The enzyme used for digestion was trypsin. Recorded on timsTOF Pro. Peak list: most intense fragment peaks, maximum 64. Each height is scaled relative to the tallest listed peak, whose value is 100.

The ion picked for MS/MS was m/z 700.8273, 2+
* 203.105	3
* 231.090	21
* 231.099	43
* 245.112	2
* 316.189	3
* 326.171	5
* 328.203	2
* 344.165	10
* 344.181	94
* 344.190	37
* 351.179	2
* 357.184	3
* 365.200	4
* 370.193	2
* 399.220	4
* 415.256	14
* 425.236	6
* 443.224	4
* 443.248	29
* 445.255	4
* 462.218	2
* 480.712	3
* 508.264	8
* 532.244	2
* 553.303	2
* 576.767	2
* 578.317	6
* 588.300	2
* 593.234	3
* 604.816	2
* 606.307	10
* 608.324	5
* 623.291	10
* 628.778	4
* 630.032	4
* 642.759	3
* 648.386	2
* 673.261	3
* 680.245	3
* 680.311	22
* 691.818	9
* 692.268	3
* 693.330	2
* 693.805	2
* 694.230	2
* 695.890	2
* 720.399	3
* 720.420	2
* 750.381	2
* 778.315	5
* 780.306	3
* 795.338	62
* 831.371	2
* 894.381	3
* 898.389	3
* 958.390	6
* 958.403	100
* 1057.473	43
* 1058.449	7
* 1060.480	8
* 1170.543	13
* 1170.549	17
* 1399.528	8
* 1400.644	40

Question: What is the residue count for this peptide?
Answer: 11 amino acid residues.

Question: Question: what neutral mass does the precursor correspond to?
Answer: The value is 1399.640 Da, the product of (m/z − 1.00728) and 2.

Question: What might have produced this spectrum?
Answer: TEIVYN[Deamidated]GDWFR
Chance of being right: 0.99

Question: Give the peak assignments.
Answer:
508.26,y3
623.29,y4
680.31,y5
795.34,y6
958.40,y7
1057.47,y8
1170.55,y9
231.10,b2
344.18,b3
443.25,b4
606.31,b5
778.32,y6-NH3
576.77,y9-H2O++
326.17,b3-H2O
425.24,b4-H2O
588.30,b5-H2O
203.11,a2
316.19,a3
415.26,a4
578.32,a5
691.82,precursor-H2O++
1400.64,precursor

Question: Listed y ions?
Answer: y3, y4, y5, y6, y7, y8 and y9.